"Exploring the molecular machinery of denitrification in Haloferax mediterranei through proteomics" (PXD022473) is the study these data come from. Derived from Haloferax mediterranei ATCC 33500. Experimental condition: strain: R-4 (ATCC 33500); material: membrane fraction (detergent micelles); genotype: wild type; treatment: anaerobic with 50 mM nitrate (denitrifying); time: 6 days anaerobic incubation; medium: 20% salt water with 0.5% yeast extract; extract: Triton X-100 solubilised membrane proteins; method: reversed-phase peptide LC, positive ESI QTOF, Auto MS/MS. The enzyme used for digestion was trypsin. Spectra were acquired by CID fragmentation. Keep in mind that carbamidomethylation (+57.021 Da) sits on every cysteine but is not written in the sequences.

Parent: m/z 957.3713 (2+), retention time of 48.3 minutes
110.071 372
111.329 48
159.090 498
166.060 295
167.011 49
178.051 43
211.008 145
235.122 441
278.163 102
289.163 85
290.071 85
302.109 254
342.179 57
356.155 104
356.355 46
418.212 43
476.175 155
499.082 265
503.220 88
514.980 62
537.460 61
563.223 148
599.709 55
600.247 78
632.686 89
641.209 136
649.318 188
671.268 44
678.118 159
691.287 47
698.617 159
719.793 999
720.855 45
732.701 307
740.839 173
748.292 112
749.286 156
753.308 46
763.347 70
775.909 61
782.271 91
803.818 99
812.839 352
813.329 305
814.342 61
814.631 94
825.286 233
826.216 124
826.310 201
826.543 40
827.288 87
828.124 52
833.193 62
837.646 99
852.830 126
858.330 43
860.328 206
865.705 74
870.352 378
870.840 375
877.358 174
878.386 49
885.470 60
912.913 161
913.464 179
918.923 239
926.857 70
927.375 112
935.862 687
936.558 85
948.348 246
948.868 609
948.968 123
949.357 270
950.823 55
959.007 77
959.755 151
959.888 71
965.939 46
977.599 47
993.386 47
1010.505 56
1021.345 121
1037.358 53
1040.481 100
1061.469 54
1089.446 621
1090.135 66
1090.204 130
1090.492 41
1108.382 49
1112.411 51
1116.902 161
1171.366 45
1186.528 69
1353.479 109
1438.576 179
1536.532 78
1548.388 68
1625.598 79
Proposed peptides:
- (carb)-MDWPHDPDGEEGSEGGR [75%]
Observed mass: 1912.728 Da
Annotation: y14^2 = 719.793, y11 = 1089.446, prec-NH3^2 = 948.868, W immonium = 159.090, y16^2 = 870.352, H immonium = 110.071, y15^2 = 812.839, prec-H2O^2 = 948.348, b6 = 825.286, y9-NH3 = 860.328, y14 = 1438.576, y9 = 877.358, y15-H2O^2 = 803.818, y3 = 289.163, b14 = 1625.598, b8 = 1037.358, y7 = 691.287, y13^2 = 671.268, y4 = 418.212